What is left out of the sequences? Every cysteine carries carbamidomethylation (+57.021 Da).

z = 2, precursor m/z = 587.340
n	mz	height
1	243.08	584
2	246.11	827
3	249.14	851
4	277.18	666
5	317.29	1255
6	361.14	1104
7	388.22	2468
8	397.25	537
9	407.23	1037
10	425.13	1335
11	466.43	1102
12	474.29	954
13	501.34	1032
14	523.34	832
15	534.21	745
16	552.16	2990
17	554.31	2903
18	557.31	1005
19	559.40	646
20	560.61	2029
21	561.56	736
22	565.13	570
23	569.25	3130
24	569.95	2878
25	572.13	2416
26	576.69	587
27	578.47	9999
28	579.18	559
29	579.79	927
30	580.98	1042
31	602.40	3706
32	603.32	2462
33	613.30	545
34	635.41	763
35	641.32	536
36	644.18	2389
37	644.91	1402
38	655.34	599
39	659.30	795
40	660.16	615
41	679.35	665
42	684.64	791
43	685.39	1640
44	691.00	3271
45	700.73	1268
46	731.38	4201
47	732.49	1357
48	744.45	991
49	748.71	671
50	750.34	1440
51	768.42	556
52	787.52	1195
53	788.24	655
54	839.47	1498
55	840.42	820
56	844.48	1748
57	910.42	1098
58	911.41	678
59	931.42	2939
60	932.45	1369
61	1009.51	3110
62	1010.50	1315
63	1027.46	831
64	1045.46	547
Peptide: ELSLETLAAVK 99%
Elemental formula: C52H92N12O18
Theoretical neutral mass: 1172.6653 Da
Matched intensity: 52%
Cleavages seen: 9 of 10
Protein: UDP-N-acetylglucosamine--N-acetylmuramyl-(pentapeptide) pyrophosphoryl-undecaprenol N-acetylglucosamine transferase (murG, A0AAC9W4V4)
Organism: Eubacterium limosum
Fragment annotation: y2+ at 246.11 | y3+ at 317.29 | y4+ at 388.22 | y5+ at 501.34 | y6+ at 602.40 | y7+ at 731.38 | y8+ at 844.48 | y9+ at 931.42 | y9++ at 466.43 | b2+ at 243.08 | b5+ at 572.13 | b10+ at 1027.46 | b4-H2O+ at 425.13 | b5-H2O+ at 554.31 | b6-H2O+ at 655.34 | b7-H2O+ at 768.42 | b8-H2O+ at 839.47 | b9-H2O+ at 910.42 | b10-H2O+ at 1009.51 | prec-H2O++ at 578.47 | y7+ M+1 at 732.49 | b8-H2O+ M+1 at 840.42 | b9-H2O+ M+1 at 911.41 | y9+ M+1 at 932.45 | b10-H2O+ M+1 at 1010.50

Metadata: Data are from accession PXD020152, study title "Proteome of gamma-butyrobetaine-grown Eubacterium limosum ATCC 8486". Organism(s): Eubacterium limosum. Recorded for this sample: strain: ATCC 8486; genome: CP019962.1; material: cells; treatment: gamma-butyrobetaine as growth substrate; dose: 50 mM; medium: defined anaerobic low salt medium. For digestion, trypsin was used. Which instrument? Orbitrap Fusion. Expect fragment mass errors of up to 0.5 m/z.